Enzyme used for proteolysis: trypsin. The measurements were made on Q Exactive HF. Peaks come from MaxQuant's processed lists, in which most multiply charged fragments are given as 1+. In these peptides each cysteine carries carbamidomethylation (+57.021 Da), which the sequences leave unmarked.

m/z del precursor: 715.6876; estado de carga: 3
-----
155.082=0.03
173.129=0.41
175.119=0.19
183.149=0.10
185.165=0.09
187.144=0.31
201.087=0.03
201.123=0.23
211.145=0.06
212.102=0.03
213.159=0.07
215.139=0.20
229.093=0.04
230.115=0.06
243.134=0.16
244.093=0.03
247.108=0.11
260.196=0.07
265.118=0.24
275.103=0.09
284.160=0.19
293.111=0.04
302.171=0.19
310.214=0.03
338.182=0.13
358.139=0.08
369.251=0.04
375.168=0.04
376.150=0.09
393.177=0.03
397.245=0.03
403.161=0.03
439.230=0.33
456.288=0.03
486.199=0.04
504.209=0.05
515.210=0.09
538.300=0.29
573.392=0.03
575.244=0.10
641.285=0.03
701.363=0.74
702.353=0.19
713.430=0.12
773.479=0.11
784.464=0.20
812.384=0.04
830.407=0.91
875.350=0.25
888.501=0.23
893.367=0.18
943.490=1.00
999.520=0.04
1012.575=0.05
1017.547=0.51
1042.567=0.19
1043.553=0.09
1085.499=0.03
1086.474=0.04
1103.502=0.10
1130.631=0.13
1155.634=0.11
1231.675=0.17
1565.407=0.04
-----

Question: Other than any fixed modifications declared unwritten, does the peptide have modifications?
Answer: No modification to report.

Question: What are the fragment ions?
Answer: 155.082 internal-GP, 173.129 internal-VT-28, 175.119 y1, 183.149 internal-PL-28, 185.165 internal-LV-28, 201.087 internal-AE, 201.123 internal-VT, 211.145 internal-PL, 212.102 internal-TQ-18, 213.159 internal-LV, 215.139 internal-LE-28, 230.115 internal-TQ, 243.134 internal-LE, 244.093 internal-EN, 265.118 a2, 275.103 b2-18, 293.111 b2, 310.214 internal-PLV, 338.182 y2, 375.168 internal-YTQ-18, 376.150 b3-18, 393.177 internal-YTQ, 439.230 y3, 504.209 b4-18, 538.300 y4, 575.244 b5-18, 701.363 y5, 812.384 y6-18, 830.407 y6, 875.350 b8-18, 893.367 b8, 943.490 y7, 1042.567 y8, 1085.499 b10-18, 1086.474 b10-17, 1103.502 b10, 1155.634 y9

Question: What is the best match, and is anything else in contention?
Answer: EYTQAENGPLVLEYVTYR
ID confidence: 99%

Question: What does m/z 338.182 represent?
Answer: m/z 338.182 = y2; the last 2 residues (YR), charge 1+.

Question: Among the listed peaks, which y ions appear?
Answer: y1, y2, y3, y4, y5, y6, y7, y8 and y9.

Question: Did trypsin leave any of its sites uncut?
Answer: The peptide contains none.